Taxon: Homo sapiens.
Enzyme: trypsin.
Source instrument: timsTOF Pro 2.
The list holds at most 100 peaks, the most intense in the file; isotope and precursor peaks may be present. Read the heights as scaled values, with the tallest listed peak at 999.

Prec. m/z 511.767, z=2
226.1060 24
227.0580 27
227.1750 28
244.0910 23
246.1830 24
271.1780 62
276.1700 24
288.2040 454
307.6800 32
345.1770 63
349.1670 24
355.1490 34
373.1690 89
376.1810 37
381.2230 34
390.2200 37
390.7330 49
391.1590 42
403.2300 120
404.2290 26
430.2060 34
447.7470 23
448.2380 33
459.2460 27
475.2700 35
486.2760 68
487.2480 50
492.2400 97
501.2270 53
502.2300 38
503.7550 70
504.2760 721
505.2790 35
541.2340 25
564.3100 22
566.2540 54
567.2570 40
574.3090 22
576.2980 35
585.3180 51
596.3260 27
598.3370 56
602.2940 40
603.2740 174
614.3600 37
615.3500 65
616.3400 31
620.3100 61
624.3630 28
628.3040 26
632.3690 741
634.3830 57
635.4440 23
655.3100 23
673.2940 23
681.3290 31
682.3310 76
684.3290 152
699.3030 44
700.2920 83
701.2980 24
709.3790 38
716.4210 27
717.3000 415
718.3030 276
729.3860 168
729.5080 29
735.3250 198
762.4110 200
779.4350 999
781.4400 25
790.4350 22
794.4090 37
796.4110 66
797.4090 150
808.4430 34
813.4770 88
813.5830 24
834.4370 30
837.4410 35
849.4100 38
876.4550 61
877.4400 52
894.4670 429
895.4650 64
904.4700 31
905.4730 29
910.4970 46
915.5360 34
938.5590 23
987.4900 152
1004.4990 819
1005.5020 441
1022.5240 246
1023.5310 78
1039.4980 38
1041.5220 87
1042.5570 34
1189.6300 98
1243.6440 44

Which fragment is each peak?
288.2040 [y2]; 403.2300 [y3]; 504.2760 [y4]; 632.3690 [y5]; 779.4350 [y6]; 390.2200 [y6^2]; 894.4670 [y7]; 244.0910 [b2]; 391.1590 [b3]; 620.3100 [b5]; 735.3250 [b6]; 271.1780 [y2-NH3]; 487.2480 [y4-NH3]; 614.3600 [y5-H2O]; 615.3500 [y5-NH3]; 307.6800 [y5-H2O^2]; 762.4110 [y6-NH3]; 381.2230 [y6-H2O^2]; 876.4550 [y7-H2O]; 877.4400 [y7-NH3]; 602.2940 [b5-H2O]; 603.2740 [b5-NH3]; 1022.5240 [precursor]; 276.1700 [FK internal]; 345.1770 [KTD internal]; 492.2400 [DFKT internal]; 505.2790 [y4+i]; 895.4650 [y7+i]; 1023.5310 [precursor+i]

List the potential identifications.
QDFKTDLR
ID confidence: 99%

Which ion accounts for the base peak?
The ion y6 gives the peak at m/z 779.4350; it corresponds to the last 6 residues (FKTDLR), charge 1+.

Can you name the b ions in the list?
b2, b3, b5 and b6.

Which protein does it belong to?
Histone H3.3 (H3-3A, P84243), residues 77 to 84 (shared; other genes: 3).